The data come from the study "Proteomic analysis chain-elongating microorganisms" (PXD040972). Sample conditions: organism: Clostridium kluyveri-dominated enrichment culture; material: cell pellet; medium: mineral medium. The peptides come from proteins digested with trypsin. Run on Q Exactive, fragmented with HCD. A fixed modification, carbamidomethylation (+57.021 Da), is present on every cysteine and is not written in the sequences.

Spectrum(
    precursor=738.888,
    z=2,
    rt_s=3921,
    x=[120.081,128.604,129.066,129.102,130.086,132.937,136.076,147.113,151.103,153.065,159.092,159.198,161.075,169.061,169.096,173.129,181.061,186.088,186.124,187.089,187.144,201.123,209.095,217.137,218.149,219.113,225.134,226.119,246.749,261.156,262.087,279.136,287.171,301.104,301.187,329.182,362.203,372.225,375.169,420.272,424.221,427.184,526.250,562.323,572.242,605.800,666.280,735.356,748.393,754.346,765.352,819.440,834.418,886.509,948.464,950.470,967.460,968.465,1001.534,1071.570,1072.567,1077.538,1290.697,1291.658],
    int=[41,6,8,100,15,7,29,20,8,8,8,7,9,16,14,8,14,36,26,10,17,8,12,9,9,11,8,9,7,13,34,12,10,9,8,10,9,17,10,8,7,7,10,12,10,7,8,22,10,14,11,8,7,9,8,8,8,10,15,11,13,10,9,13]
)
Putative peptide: GKTLEEAWSLTNK
Estimated confidence: confident, 99%
Calculated monoisotopic mass: 1475.7620 Da
Intensity explained: 33%
Neutral mass: 1475.761 Da
Labelled peaks: [(129.102, "y1-H2O"), (186.124, "b2"), (147.113, "y1"), (130.086, "y1-NH3"), (169.096, "b2-NH3"), (261.156, "y2"), (1291.658, "y11"), (562.323, "y5"), (287.171, "b3"), (329.182, "int LTN"), (748.393, "y6"), (1077.538, "y9"), (362.203, "y3"), (819.440, "y7"), (159.092, "immonium W"), (948.464, "y8")]